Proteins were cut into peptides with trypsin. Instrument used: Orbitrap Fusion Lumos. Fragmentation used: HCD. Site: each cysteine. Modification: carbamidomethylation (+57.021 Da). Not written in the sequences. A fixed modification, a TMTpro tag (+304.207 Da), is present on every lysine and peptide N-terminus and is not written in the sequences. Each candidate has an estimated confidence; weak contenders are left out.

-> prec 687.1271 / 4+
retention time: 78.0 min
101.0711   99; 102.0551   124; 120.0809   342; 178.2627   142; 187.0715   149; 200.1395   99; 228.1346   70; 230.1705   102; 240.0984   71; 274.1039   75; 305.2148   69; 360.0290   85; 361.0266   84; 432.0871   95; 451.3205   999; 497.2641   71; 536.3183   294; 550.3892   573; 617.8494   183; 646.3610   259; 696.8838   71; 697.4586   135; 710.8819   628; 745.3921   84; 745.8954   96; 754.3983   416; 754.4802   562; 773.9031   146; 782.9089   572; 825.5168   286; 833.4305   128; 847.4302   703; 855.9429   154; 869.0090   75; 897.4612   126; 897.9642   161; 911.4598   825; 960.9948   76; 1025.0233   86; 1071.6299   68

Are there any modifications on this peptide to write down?
No.

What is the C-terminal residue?
Lysine (K)

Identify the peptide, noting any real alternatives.
RPWLVDYGESGEQVAGFVK
Probability: 0.99
Other contenders: none found

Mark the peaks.
451.32,y1+
550.39,y2+
697.46,y3+
754.48,y4+
825.52,y5+
1071.63,b6+
536.32,b6++
617.85,b7++
646.36,b8++
710.88,b9++
754.40,b10++
782.91,b11++
847.43,b12++
911.46,b13++
960.99,b14++
1025.02,b16++
745.39,b10-H2O++
773.90,b11-H2O++
187.07,int. GE
200.14,int. QV-CO
228.13,int. QV
274.10,int. GES
101.07,imm Q
102.06,imm E
120.08,imm F
305.21,whole tag
745.90,b10-H2O++ isotope

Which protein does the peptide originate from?
Lysosomal protective protein (Ctsa, P16675), residues 418 to 436.

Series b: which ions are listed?
b6, b7, b8, b9, b10, b11, b12, b13, b14 and b16.